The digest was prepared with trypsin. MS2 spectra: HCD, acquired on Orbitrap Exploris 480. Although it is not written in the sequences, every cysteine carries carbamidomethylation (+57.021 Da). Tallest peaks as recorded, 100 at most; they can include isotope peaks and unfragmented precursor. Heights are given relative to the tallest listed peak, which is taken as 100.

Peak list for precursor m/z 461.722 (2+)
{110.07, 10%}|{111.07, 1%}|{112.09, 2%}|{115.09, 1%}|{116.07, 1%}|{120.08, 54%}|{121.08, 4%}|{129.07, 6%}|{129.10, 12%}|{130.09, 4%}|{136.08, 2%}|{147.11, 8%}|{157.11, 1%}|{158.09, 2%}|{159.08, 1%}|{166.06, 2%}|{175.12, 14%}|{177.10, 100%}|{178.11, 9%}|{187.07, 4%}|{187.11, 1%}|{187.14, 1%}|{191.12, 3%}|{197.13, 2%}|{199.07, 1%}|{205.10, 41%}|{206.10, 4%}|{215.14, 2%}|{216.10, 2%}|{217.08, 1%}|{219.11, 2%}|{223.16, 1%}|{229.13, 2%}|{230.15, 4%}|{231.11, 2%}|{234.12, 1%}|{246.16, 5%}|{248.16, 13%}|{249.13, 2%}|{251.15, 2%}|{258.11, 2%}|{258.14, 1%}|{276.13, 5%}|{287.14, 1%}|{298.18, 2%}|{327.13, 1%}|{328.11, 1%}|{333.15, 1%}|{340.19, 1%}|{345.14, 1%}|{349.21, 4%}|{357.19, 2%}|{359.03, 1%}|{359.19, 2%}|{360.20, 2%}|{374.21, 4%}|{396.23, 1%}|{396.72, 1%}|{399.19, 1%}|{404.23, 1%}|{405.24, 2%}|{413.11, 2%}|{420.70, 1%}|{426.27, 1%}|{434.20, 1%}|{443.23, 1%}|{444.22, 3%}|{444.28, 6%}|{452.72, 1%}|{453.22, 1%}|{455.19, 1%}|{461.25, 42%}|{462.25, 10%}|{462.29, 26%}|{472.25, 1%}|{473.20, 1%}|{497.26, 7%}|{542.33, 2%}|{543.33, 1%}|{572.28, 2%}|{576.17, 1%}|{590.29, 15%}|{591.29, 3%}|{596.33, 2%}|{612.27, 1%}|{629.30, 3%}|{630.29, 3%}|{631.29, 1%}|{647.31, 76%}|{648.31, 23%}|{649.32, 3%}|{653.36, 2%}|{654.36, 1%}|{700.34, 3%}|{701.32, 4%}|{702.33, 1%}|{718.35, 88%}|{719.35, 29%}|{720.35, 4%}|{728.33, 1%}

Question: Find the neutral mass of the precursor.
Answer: 921.429 Da, where the mass equals 2 times (m/z − 1.00728).

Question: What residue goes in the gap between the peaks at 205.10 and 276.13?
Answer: The gap amounts to 71.03; the matching residue is alanine (A) at residue mass 71.04.

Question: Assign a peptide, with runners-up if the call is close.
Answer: {"GFAGESQAR": 0.99}

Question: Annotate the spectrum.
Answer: y(1) = 175.12, y(2) = 246.16, y(3) = 374.21, y(5) = 590.29, y(6) = 647.31, y(7) = 718.35, b(2) = 205.10, b(3) = 276.13, b(4) = 333.15, y(1)-H2O = 157.11, y(1)-NH3 = 158.09, y(2)-NH3 = 229.13, y(3)-NH3 = 357.19, y(4)-H2O = 443.23, y(4)-NH3 = 444.22, y(5)-H2O = 572.28, y(5)-NH3++ = 287.14, y(6)-H2O = 629.30, y(6)-NH3 = 630.29, y(7)-H2O = 700.34, y(7)-NH3 = 701.32, a(2) = 177.10, precursor-H2O++ = 452.72, internal-AG = 129.07, internal-GE-CO = 159.08, internal-GE = 187.07, internal-FA-CO = 191.12, internal-ES-H2O = 199.07, internal-SQ = 216.10, internal-ES = 217.08, internal-FA = 219.11, internal-AGE = 258.11, internal-ESQ-H2O = 327.13, internal-ESQ = 345.14, immonium R-NH3 = 112.09, immonium F = 120.08, immonium F iso1 = 121.08, a(2) iso1 = 178.11, b(2) iso1 = 206.10, precursor-H2O++ iso1 = 453.22, y(5) iso1 = 591.29, y(6)-NH3 iso1 = 631.29, y(6) iso1 = 648.31, y(6) iso2 = 649.32, y(7)-NH3 iso1 = 702.33, y(7) iso1 = 719.35, y(7) iso2 = 720.35